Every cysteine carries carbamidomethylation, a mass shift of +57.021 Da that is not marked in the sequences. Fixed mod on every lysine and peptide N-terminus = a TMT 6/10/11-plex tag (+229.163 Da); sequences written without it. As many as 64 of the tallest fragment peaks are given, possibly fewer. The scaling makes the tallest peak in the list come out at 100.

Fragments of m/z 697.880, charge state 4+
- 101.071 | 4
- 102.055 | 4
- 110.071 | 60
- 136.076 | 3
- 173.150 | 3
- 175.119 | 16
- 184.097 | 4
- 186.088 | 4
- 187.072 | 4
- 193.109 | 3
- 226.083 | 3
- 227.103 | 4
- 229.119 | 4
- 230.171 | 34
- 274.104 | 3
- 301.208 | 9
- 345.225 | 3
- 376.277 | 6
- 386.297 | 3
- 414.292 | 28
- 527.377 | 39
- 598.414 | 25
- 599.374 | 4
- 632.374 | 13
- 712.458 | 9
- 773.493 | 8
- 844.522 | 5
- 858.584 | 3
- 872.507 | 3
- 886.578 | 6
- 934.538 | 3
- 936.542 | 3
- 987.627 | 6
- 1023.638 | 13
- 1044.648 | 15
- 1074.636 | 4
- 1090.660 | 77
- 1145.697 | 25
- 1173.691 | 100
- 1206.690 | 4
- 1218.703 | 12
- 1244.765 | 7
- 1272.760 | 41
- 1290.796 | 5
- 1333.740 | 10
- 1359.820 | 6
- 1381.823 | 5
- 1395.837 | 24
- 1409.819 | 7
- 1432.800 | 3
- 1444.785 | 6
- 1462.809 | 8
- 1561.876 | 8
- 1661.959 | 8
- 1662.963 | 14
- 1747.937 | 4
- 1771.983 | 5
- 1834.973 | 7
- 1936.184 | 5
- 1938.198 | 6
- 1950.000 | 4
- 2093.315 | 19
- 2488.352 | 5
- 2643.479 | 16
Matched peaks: [(175.119, "y1 +R"), (345.225, "y3 +GL"), (1090.660, "y7"), (1333.740, "y9 +QD"), (301.208, "b1 +A"), (414.292, "b2 +L"), (527.377, "b3 +L"), (598.414, "b4 +A"), (712.458, "b5 +N"), (1444.785, "y10-17"), (386.297, "a2"), (274.104, "internal SGE"), (101.071, "imm. Q"), (102.055, "imm. E"), (136.076, "imm. Y"), (230.171, "intact tag")]
ID: ALLANQDSGEVQQDPKYQGLR [90%]
Mods: only the fixed ones | Molecular formula: C115[13C]8H200N32[15N]2O39 | Intensity explained: 34% | Bond coverage: 9 of 20 | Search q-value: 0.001 | Organism: Homo sapiens | Residues whose order the peaks leave open: Q6-Q12, Q13-D14, P15-Q18, G19-L20

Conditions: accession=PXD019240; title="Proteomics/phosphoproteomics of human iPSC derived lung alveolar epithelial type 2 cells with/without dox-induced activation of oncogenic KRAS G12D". Source organism: Homo sapiens. Sample conditions: strain: iPSC line with NKX2-1 GFP and SFTPC tdTomato reporters; material: iPSC-derived alveolar epithelial type 2 cells; genotype: doxycycline-inducible KRAS G12D in AAVS1; extract: whole proteome; tmt mix: doxycycline vs vehicle. Proteins were digested with trypsin. MS instrument: Q Exactive HF-X. Fragments with a clear isotope pattern were recalculated as singly charged ions.